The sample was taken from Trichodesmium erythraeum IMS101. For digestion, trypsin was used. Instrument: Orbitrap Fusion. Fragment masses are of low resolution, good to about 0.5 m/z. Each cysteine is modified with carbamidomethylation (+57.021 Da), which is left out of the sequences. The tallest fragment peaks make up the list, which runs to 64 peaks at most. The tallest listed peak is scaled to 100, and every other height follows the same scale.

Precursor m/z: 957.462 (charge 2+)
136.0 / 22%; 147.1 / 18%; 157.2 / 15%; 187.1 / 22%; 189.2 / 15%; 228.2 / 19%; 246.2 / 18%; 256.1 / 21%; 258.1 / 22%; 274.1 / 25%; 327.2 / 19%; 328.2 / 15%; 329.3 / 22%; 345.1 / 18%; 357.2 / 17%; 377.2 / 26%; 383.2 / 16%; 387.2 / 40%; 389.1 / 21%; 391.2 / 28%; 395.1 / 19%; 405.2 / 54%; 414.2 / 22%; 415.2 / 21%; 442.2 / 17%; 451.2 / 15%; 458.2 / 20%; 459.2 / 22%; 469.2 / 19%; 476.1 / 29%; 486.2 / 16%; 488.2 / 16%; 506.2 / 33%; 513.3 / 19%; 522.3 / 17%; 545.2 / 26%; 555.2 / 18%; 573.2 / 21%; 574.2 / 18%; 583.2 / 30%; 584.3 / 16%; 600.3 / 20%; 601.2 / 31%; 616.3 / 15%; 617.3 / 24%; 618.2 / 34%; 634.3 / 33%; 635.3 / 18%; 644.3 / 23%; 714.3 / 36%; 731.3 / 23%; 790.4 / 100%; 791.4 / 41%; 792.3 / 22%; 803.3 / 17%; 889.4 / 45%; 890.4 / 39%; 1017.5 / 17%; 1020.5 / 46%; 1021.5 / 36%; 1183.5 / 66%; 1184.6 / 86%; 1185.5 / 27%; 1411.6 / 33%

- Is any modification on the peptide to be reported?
  No modifications to list.

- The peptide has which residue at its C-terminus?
  Lysine (K)

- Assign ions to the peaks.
  147.1 (y1 +K) | 246.2 (y2 +V) | 377.2 (y3 +M) | 506.2 (y4 +E) | 634.3 (y5 +Q) | 790.4 (y7 +GV) | 889.4 (y8 +V) | 1020.5 (y9 +M) | 1183.5 (y10 +Y) | 189.2 (b2 +MG) | 405.2 (b4 +TD) | 618.2 (b6 +VN) | 731.3 (b7 +I) | 228.2 (y2-H2O) | 488.2 (y4-H2O) | 616.3 (y5-H2O) | 617.3 (y5-NH3) | 387.2 (b4-H2O) | 486.2 (b5-H2O) | 600.3 (b6-H2O) | 601.2 (b6-NH3) | 714.3 (b7-NH3) | 476.1 (a5) | 136.0 (imm. Y) | 635.3 (y5 isotope) | 791.4 (y7 isotope) | 1021.5 (y9 isotope)

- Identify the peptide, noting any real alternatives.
  MGTDVNIYMVGVQEMVK (0.99)

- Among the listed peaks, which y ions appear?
  y1, y2, y3, y4, y5, y7, y8, y9 and y10.